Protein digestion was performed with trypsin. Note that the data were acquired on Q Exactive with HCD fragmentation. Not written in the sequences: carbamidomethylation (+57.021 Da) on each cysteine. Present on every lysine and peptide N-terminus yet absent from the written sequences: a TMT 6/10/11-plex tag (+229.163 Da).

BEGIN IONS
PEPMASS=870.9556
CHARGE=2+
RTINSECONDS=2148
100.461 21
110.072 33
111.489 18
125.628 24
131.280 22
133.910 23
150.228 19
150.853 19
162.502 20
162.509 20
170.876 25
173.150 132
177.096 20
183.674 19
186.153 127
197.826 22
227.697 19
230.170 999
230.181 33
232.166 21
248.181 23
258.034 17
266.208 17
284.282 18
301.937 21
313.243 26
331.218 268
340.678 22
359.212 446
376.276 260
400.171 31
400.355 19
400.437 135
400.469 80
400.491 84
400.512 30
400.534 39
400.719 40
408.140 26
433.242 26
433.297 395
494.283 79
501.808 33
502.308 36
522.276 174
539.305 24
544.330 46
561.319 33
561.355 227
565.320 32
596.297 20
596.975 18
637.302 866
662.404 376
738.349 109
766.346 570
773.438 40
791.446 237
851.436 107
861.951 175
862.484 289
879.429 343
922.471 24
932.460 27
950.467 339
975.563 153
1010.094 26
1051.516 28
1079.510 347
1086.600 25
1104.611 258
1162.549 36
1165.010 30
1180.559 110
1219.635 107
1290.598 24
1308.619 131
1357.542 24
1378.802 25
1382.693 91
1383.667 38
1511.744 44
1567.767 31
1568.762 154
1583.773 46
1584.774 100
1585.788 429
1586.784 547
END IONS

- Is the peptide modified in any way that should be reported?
  No.

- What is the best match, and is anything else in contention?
  EYDELAETQGK, very high

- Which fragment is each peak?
  tag ion 230.170; a1 331.218; b1 359.212; y1 376.276; int(YDE) 408.140; y2 433.297; a2 494.283; b2 522.276; y3-17 544.330; y3 561.355; b3 637.302; y4 662.404; a4 738.349; b4 766.346; y5-18 773.438; y5 791.446; a5 851.436; parent-18^2 861.951; y6 862.484; b5 879.429; a6 922.471; b6-18 932.460; b6 950.467; y7 975.563; a7 1051.516; b7 1079.510; y8-18 1086.600; y8 1104.611; b8-18 1162.549; b8 1180.559; y9 1219.635; b9-18 1290.598; b9 1308.619; y10 1382.693

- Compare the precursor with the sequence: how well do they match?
  Against the calculated m/z of 870.9564, the error is -1.0 ppm.

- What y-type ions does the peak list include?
  y1, y2, y3, y4, y5, y6, y7, y8, y9 and y10.